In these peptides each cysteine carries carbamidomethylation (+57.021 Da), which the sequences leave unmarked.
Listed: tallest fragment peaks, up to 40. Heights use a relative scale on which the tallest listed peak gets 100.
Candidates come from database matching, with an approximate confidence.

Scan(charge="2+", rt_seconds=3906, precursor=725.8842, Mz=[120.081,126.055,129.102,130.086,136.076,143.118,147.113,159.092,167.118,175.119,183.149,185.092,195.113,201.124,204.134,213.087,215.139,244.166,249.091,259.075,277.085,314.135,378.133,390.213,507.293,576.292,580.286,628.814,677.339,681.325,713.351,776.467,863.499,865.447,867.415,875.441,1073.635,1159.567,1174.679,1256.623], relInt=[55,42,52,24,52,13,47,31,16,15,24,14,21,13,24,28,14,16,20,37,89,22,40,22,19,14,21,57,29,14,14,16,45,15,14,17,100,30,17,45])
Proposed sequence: M(ox)ETPISGLVNFVK
Conf.: almost certain
Competing matches: nothing close
Modifications: oxidation on M1
Theoretical neutral mass: 1449.7538 Da
Error: +0.1 ppm
Matched intensity: 52%
Backbone bonds with an ion: 6 of 12
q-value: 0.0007
Measured neutral mass: 1449.754 Da
Residues whose order the peaks leave open: M1-E2, P4-I5, G7-V9, N10-V12
Explained peaks:
Imm-F 120.081
y1-H2O 129.102
y1-NH3 130.086
y1 147.113
internal IS 201.124
b2-CH4SO 213.087
a2 249.091
b2-H2O 259.075
b2 277.085
b3-CH4SO 314.135
b3 378.133
y4 507.293
y7 776.467
y8 863.499
y10 1073.635
y11 1174.679

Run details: Experimental condition: organism: Metallosphaera javensis and Candidatus Micrarchaeota ARM-1; material: whole cells; treatment: co-culture with symbiont ARM-1. Digestion was done with trypsin. Acquisition details: instrument Orbitrap Exploris 480, fragmentation HCD.